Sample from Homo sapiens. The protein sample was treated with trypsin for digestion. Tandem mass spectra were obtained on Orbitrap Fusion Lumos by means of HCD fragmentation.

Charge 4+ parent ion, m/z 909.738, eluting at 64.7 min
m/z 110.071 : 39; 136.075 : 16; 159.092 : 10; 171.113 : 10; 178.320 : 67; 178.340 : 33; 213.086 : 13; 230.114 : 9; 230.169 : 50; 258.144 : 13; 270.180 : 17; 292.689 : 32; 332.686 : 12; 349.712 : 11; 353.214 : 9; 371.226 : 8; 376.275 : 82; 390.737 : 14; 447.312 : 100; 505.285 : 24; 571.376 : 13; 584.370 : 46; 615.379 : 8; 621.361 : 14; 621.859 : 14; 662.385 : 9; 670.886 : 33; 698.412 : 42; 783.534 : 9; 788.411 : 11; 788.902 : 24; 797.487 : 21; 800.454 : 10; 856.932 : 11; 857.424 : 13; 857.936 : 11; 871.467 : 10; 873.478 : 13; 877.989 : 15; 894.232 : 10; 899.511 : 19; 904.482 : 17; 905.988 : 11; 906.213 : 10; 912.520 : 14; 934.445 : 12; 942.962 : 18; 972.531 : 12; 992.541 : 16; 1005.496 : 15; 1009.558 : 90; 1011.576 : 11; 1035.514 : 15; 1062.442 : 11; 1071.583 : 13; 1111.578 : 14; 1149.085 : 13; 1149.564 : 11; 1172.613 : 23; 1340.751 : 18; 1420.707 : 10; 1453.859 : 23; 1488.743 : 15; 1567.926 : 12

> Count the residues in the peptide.
The peptide has 29 residues.

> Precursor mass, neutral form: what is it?
The m/z less the proton mass (1.00728), all multiplied by 4, is 3634.923 Da.

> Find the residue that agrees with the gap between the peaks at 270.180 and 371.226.
Delta = 101.046; match: threonine (T) (residue mass 101.048).

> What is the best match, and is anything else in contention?
LGVTANDVK(+229.16)NVIIWGNHSSTQYPDVNHAK(+229.16)
Reliability: secure, 99%

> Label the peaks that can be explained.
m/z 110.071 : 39 [Imm-H]; 136.075 : 16 [Imm-Y]; 159.092 : 10 [Imm-W]; 171.113 : 10 [b2]; 178.320 : 67 [none]; 178.340 : 33 [none]; 213.086 : 13 [int. PD]; 230.114 : 9 [int. TQ]; 230.169 : 50 [intact tag]; 258.144 : 13 [int. GVT]; 270.180 : 17 [b3]; 292.689 : 32 [y3++]; 332.686 : 12 [none]; 349.712 : 11 [y4++]; 353.214 : 9 [b4-H2O]; 371.226 : 8 [b4]; 376.275 : 82 [y1]; 390.737 : 14 [y5-NH3++]; 447.312 : 100 [y2]; 505.285 : 24 [y7++]; 571.376 : 13 [int. VK(+229.16)N]; 584.370 : 46 [y3]; 615.379 : 8 [none]; 621.361 : 14 [b10++]; 621.859 : 14 [b10++ iso1]; 662.385 : 9 [b11-NH3++]; 670.886 : 33 [b11++]; 698.412 : 42 [y4]; 783.534 : 9 [none]; 788.411 : 11 [y12++]; 788.902 : 24 [none]; 797.487 : 21 [y5]; 800.454 : 10 [none]; 856.932 : 11 [y13++]; 857.424 : 13 [none]; 857.936 : 11 [none]; 871.467 : 10 [none]; 873.478 : 13 [none]; 877.989 : 15 [none]; 894.232 : 10 [none]; 899.511 : 19 [none]; 904.482 : 17 [none]; 905.988 : 11 [none]; 906.213 : 10 [none]; 912.520 : 14 [y6]; 934.445 : 12 [none]; 942.962 : 18 [none]; 972.531 : 12 [none]; 992.541 : 16 [y7-NH3]; 1005.496 : 15 [none]; 1009.558 : 90 [y7]; 1011.576 : 11 [none]; 1035.514 : 15 [y16++]; 1062.442 : 11 [none]; 1071.583 : 13 [none]; 1111.578 : 14 [none]; 1149.085 : 13 [none]; 1149.564 : 11 [none]; 1172.613 : 23 [y8]; 1340.751 : 18 [b11]; 1420.707 : 10 [none]; 1453.859 : 23 [b12]; 1488.743 : 15 [y11]; 1567.926 : 12 [none]

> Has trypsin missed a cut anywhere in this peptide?
1 (after K9).

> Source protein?
Malate dehydrogenase, cytoplasmic (MDH1, P40925), residues 171 to 199.

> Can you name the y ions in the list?
y1, y2, y3, y4, y5, y6, y7, y8, y11, y12, y13 and y16.